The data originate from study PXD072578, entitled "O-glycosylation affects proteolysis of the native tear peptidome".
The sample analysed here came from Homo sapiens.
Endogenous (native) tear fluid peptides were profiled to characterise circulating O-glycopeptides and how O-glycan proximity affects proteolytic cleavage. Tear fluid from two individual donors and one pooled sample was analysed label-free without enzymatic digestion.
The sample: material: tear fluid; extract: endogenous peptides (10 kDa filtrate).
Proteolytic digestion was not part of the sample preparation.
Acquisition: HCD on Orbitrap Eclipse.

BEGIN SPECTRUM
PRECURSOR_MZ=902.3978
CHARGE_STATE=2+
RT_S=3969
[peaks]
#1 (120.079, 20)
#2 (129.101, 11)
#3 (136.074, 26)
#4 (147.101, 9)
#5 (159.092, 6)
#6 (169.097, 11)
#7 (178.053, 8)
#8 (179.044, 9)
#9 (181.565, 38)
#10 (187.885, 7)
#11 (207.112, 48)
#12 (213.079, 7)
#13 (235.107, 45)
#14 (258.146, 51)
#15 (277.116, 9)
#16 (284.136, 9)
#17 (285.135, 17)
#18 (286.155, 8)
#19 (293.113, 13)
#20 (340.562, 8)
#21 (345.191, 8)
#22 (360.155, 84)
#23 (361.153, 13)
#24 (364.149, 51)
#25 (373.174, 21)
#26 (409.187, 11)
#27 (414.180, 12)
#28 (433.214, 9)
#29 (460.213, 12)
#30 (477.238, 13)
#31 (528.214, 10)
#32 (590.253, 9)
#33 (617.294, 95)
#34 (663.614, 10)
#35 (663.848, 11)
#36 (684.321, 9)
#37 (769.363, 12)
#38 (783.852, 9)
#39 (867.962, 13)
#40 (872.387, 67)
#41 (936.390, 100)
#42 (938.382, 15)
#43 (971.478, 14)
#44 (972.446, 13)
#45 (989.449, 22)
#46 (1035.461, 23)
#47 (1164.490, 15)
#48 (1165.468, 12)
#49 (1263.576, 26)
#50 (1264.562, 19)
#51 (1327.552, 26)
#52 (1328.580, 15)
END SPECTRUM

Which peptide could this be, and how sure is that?
SFEIYEVPWEDRM[Oxidation]S
ID confidence: 99%
Other possibilities: none close

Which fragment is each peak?
409.187 (y3); 936.390 (y7); 1035.461 (y8); 1164.490 (y9); 1327.552 (y10); 235.107 (b2); 364.149 (b3); 477.238 (b4); 460.213 (y4-CH4SO); 872.387 (y7-CH4SO); 207.112 (a2); 120.079 (F immonium); 136.074 (Y immonium); 159.092 (W immonium)

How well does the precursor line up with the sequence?
The m/z calculates to 902.3984, so the error is -0.6 ppm.

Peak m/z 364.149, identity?
At m/z 364.149 the ion is b3, which denotes the first 3 residues (SFE), charge 1+.